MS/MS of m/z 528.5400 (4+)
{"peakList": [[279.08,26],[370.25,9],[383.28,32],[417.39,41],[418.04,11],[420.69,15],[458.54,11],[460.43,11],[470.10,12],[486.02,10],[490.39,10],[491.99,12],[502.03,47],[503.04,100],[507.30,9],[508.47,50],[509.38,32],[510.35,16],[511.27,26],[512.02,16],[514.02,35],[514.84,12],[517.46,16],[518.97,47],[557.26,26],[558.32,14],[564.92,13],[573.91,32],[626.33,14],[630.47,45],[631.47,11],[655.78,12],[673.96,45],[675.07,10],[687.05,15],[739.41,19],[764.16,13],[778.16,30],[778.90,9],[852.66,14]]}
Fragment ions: 370.25: b6 2+; 383.28: y8 2+ or y11 3+; 420.69: y12 3+; 458.54: y13 3+; 460.43: y5; 518.97: b13 3+; 557.26: y6; 573.91: y11 2+; 626.33: b5; 630.47: y12 2+; 673.96: b11 2+; 687.05: y13 2+; 739.41: b6; 778.16: b13 2+; 852.66: b7
Leading candidate: [Carbamidomethyl]-VRLAELLLEHDAHPNAAGK
Assignment confidence: 45%
Competing matches: VRLAE[Carbamidomethyl]LLLEHDAHPNAAGK (prob. 10%)
Too few site-determining ions to place the modification firmly.

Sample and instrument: Digested with trypsin. Fragmentation: CID. The fragment scans are low resolution (about ±0.5 m/z).